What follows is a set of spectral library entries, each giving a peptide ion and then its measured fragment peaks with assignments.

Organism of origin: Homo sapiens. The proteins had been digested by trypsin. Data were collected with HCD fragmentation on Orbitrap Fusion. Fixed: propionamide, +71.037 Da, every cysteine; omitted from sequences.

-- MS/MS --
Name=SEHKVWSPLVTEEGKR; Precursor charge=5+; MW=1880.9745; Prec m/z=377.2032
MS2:
• 130.066 — 995
• 132.081 — 143
• 136.076 — 132
• 140.071 — 161
• 149.023 — 79
• 157.098 — 94 internal SP-CO
• 159.079 — 70
• 159.092 — 542 imm(W)
• 168.066 — 165
• 173.129 — 304 internal VT-CO
• 175.120 — 523 y1+
• 183.113 — 134 internal VT-H2O
• 183.150 — 121
• 185.093 — 177 internal SP
• 186.125 — 101 internal GK
• 187.072 — 81 internal EG
• 187.087 — 130
• 189.088 — 213 a2+
• 201.124 — 173 internal VT
• 203.103 — 525 internal TE-CO
• 213.088 — 111 internal TE-H2O
• 217.082 — 113 b2+
• 231.098 — 299 internal TE
• 354.141 — 151 b3+
• 360.194 — 101
• 360.236 — 476 y3+
• 409.724 — 108 y7++
• 454.244 — 88
• 471.271 — 85 y4-H2O+
• 489.280 — 1000 y4+
• 579.290 — 65
• 600.311 — 86 y5-H2O+
• 601.304 — 78
• 618.323 — 781 y5+
• 679.369 — 77
• 719.370 — 668 y6+
• 729.348 — 99
• 730.346 — 103
• 804.401 — 67
• 854.414 — 82 b7+
Confidence: confident

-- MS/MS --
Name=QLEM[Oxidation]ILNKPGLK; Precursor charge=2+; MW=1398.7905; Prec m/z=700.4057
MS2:
• 101.072 — 130 a1+
• 102.056 — 335 imm(E)
• 129.066 — 112
• 129.103 — 597 y1-H2O+
• 130.087 — 114 y1-NH3+
• 136.076 — 194
• 145.098 — 105
• 147.113 — 374 y1+
• 155.082 — 91 internal PG
• 169.135 — 110
• 196.145 — 128
• 197.129 — 479
• 213.087 — 98
• 214.156 — 542 a2+
• 224.140 — 227 b2-H2O+
• 225.124 — 163 b2-NH3+
• 233.132 — 96
• 242.150 — 322 b2+
• 243.147 — 131 internal NK
• 259.076 — 93 internal EM[Oxidation]-H2O
• 260.199 — 83 y2+
• 268.166 — 81 internal PGL
• 277.086 — 228 internal EM[Oxidation]
• 354.167 — 290 b3-NH3+
• 371.193 — 84 b3+
• 390.174 — 82
• 414.272 — 1000 y4+
• 501.204 — 412 b4-NH3+
• 542.366 — 217 y5+
• 639.380 — 119 y6-NH3+
• 656.409 — 259 y6+
• 761.465 — 89
• 769.500 — 508 y7+
• 770.492 — 159
• 882.580 — 138 y8+
• 965.612 — 98 y9-CH4SO+
• 1094.652 — 170 y10-CH4SO+
• 1158.655 — 119 y10+
• 1264.303 — 77
• 1300.943 — 85
Confidence: confident